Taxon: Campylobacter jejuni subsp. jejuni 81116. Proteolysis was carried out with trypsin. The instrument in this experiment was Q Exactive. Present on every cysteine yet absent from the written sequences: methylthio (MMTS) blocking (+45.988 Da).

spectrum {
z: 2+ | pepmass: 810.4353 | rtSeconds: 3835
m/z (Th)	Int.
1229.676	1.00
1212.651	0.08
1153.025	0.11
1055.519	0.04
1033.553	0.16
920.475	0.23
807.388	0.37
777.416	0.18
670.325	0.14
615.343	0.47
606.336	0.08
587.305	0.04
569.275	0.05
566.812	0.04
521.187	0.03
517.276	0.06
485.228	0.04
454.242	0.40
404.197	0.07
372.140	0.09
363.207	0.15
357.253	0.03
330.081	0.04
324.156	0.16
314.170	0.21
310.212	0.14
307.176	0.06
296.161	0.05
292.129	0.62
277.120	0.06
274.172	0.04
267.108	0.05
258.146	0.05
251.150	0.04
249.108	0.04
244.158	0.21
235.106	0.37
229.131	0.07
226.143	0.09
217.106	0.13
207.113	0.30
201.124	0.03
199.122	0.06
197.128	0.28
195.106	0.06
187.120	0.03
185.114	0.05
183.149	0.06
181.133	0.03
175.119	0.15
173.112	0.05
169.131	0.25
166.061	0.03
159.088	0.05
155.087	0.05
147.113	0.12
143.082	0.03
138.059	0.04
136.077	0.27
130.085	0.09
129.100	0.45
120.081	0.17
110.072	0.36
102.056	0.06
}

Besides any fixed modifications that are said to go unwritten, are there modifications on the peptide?
No, there is none to report.

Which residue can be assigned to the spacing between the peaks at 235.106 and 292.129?
A residue mass of 57.021, that of glycine (G), matches the observed gap of 57.023.

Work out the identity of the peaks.
175.119,y1+
569.275,y5+
670.325,y6+
807.388,y7+
404.197,y7++
920.475,y8+
1033.553,y9+
517.276,y9++
566.812,y10++
1229.676,y11+
615.343,y11++
235.106,b2+
292.129,b3+
229.131,y2-NH3+
1212.651,y11-NH3+
606.336,y11-H2O++
207.113,a2+
143.082,internal-AA
197.128,internal-VP
251.150,internal-LH
310.212,internal-PVI
110.072,imm(H)
136.077,imm(Y)

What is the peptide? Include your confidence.
AYGVPVILHTDHAAR [99%]

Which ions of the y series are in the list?
y1, y5, y6, y7, y8, y9, y10 and y11.

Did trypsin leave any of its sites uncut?
The peptide contains none.

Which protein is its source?
Fructose-bisphosphate aldolase (fba, Q0PAS0), residues 94 to 108.

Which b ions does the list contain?
b2 and b3.